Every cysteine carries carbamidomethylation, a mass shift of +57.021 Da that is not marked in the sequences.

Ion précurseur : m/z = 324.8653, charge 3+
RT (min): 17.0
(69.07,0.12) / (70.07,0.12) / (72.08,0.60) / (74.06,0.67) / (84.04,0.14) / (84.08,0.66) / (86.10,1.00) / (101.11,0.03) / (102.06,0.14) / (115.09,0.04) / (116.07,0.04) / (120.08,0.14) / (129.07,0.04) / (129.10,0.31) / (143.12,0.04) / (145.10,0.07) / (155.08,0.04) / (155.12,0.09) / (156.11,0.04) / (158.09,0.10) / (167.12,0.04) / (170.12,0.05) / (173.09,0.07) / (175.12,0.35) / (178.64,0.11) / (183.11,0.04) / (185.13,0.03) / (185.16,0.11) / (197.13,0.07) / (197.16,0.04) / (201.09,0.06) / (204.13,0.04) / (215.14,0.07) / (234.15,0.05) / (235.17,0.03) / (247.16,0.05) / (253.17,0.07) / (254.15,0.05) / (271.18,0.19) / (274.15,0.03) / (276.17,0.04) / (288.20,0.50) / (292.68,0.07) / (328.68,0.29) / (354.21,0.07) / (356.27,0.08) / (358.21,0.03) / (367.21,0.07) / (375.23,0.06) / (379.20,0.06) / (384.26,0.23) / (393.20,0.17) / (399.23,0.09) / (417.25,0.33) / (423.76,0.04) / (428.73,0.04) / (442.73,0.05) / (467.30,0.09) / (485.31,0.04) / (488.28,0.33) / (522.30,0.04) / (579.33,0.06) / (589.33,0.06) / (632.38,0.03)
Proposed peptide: KAAITAEIR
Chance of being right: 99%
Modifications: none
Precursor mass error: -2.4 ppm
Intensity explained: 64%
Bonds covered: 6 of 8
Observed mass: 971.574 Da
Residues the ladder does not order: K1-A3
Fragment assignments: 74.06: imm. T, 84.04: imm. E-H2O, 84.08: imm. K-NH3, 86.10: imm. L/I, 101.11: a1, 102.06: imm. E, 145.10: int. TA-CO, 155.08: int. TA-H2O, 158.09: y1-NH3, 173.09: int. TA, 175.12: y1, 183.11: b2-NH3, 185.13: int. AI, 197.13: int. IT-H2O, 201.09: int. AE, 215.14: int. IT, 234.15: b5-H2O²⁺, 253.17: b3-H2O, 254.15: b3-NH3, 271.18: b3, 288.20: y2, 356.27: a4, 384.26: b4, 399.23: y3-H2O, 417.25: y3, 467.30: b5-H2O, 485.31: b5, 488.28: y4, 589.33: y5

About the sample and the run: Sample conditions: method: data-dependent acquisition. The peptides come from proteins digested with trypsin. Fragmentation used: HCD.